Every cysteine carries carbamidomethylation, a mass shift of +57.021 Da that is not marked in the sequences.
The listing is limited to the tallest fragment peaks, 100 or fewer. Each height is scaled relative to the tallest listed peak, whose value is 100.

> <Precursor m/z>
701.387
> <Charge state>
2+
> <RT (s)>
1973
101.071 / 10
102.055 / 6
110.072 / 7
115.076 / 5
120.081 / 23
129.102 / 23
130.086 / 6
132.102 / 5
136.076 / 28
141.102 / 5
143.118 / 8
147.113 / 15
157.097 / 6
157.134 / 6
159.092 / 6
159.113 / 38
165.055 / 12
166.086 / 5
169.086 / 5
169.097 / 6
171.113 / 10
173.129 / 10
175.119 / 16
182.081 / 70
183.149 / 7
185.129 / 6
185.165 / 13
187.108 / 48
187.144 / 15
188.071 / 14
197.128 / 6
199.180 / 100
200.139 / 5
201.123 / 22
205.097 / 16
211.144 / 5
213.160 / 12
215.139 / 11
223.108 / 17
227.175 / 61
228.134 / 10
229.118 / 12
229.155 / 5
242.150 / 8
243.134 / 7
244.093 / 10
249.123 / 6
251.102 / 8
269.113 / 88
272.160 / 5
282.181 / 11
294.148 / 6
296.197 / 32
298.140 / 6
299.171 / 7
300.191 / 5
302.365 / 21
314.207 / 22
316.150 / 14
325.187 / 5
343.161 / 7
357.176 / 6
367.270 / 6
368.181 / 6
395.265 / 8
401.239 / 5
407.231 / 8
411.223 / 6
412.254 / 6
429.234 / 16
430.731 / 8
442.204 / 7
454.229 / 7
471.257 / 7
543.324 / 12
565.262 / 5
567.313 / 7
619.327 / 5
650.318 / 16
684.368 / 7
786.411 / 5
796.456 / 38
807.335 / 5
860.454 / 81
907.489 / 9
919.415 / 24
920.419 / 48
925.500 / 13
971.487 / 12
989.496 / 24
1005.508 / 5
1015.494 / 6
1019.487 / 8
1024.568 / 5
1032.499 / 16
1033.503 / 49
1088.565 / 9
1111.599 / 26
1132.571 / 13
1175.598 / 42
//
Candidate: ILSVEPINELM[Oxidation]K (very high)
Theoretical neutral mass: 1400.7585 Da
Share of listed intensity explained: 41%
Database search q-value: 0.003
Observed mass: 1400.759 Da
Peak labels: 199.180 -> a2, 860.454 -> y7, 227.175 -> b2, 1175.598 -> y10, 796.456 -> y7-CH4SO, 296.197 -> b3-H2O, 1111.599 -> y10-CH4SO, 989.496 -> y8, 129.102 -> y1-H2O, 314.207 -> b3, 650.318 -> y5, 429.234 -> internal LSVE, 147.113 -> y1, 316.150 -> internal SVE, 925.500 -> y8-CH4SO, 971.487 -> y8-H2O, 282.181 -> internal LSV-H2O, 1088.565 -> y9, 430.731 -> y7 2+, 395.265 -> b4-H2O, 407.231 -> y3, 454.229 -> internal EPIN, 567.313 -> internal PINEL, 357.176 -> internal INE, 294.148 -> y2, 298.140 -> internal SVE-H2O, 102.055 -> E immonium, 130.086 -> y1-NH3, 1024.568 -> y9-CH4SO, 325.187 -> internal PIN, 300.191 -> internal LSV

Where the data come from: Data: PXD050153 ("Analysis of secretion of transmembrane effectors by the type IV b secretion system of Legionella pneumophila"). Species sampled: Legionella pneumophila. Sucrose gradient membrane fractionation into 12 fractions, optional 8 M urea extraction, SDS-PAGE, in-gel trypsin/chymotrypsin digestion; Easy-nLC 1200 reversed phase 57 or 87 min gradient, Q Exactive HF data-dependent HCD. Enzyme: trypsin. Fragmentation type: HCD.